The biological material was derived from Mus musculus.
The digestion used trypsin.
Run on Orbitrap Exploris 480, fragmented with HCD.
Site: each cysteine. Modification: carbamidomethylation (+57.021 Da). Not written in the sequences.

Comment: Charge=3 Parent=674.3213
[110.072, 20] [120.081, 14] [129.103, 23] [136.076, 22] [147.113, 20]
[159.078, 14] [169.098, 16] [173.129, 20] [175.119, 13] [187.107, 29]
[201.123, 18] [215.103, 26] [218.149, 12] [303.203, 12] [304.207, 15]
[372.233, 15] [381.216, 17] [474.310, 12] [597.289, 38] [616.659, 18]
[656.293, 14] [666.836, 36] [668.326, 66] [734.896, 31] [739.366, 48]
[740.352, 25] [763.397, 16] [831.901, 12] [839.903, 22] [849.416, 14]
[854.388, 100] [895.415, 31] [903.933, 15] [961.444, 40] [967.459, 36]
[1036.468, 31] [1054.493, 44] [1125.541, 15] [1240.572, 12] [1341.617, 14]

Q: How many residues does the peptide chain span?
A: It has 19 residues.

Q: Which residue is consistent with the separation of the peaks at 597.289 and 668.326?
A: The difference is 71.037, which corresponds to alanine (A), residue mass 71.037.

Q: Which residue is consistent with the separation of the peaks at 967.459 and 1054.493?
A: The gap comes to 87.034. The residue that fits is serine (S), residue mass 87.032.

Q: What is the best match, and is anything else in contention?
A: VDQSLHTN[Deamidated]ASLDAASEYAK
Assignment confidence: 0.95
Next best: none

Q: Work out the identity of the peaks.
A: 147.113 (y1 +K), 218.149 (y2 +A), 381.216 (y3 +Y), 597.289 (y5 +SE), 668.326 (y6 +A), 739.366 (y7 +A), 854.388 (y8 +D), 1125.541 (y11 +ASL), 1240.572 (y12 +N[Deamidated]), 1341.617 (y13 +T), 839.903 (y16++ +SLH), 903.933 (y17++ +Q), 961.444 (y18++ +D), 215.103 (b2 +VD), 967.459 (b9), 1054.493 (b10 +S), 129.103 (y1-H2O), 201.123 (y2-NH3), 895.415 (y17-NH3++), 1036.468 (b10-H2O), 187.107 (a2), 159.078 (int AS), 110.072 (imm(H)), 136.076 (imm(Y))

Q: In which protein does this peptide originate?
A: Neurolysin, mitochondrial (Nln, Q91YP2), residues 584 to 602.

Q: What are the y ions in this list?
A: y1, y2, y3, y5, y6, y7, y8, y11, y12, y13, y16, y17 and y18.

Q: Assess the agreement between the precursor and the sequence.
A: Calculated m/z 674.3201 implies an error of +1.8 ppm.

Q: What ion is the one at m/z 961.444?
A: m/z 961.444 is due to y18++, that is, the last 18 residues (DQSLHTNASLDAASEYAK), charge 2+.